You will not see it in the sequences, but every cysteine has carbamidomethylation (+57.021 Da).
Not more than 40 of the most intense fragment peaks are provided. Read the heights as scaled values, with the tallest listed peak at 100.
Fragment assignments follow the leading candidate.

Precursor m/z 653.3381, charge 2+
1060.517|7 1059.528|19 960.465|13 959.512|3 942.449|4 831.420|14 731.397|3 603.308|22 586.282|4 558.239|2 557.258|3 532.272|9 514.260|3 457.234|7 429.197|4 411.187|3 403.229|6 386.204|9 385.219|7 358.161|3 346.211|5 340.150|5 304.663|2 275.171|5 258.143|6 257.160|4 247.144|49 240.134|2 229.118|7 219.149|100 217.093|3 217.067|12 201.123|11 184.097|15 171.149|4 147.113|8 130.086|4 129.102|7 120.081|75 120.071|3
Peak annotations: imm(F) at 120.08 | y1-H2O at 129.10 | y1-NH3 at 130.09 | y1 at 147.11 | internal VE-CO at 201.12 | a2 at 219.15 | internal VE at 229.12 | b2 at 247.14 | y2-H2O at 257.16 | y2-NH3 at 258.14 | y2 at 275.17 | internal EK[+100.0160]-H2O at 340.15 | b3 at 346.21 | internal EK[+100.0160] at 358.16 | y3-H2O at 385.22 | y3-NH3 at 386.20 | y3 at 403.23 | internal EK[+100.0160]A-H2O at 411.19 | internal EK[+100.0160]A at 429.20 | y4-H2O at 514.26 | y4 at 532.27 | internal K[+100.0160]AEQ at 557.26 | internal EK[+100.0160]AE at 558.24 | y5-NH3 at 586.28 | y5 at 603.31 | y6 at 831.42 | y7-H2O at 942.45 | y7 at 960.47 | y8 at 1059.53
Putative peptide: FVVEK[+100.0160]AEQQK (99%)
Calculated monoisotopic mass: 1304.6612 Da; Precursor mass error: +0.3 ppm; Share of listed intensity explained: 87%; Backbone bonds with an ion: 8 of 9

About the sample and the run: Origin (species): Mus musculus. Brain tissue lysed in urea buffer with nicotinamide and trichostatin A, trypsin-digested, succinyllysine peptides enriched with antibody beads, C18 ZipTip desalting; EASY-nLC 1200 reverse-phase gradient, Q Exactive HF(-X) data-dependent HCD, label-free quantification. Sample details: strain: C57BL/6; material: brain tissue; treatment: sham (saline injection); time: 3 days after surgery; extract: succinyllysine-enriched peptides. Digestion protease: trypsin. Fragmentation by HCD; spectra measured on Q Exactive HF.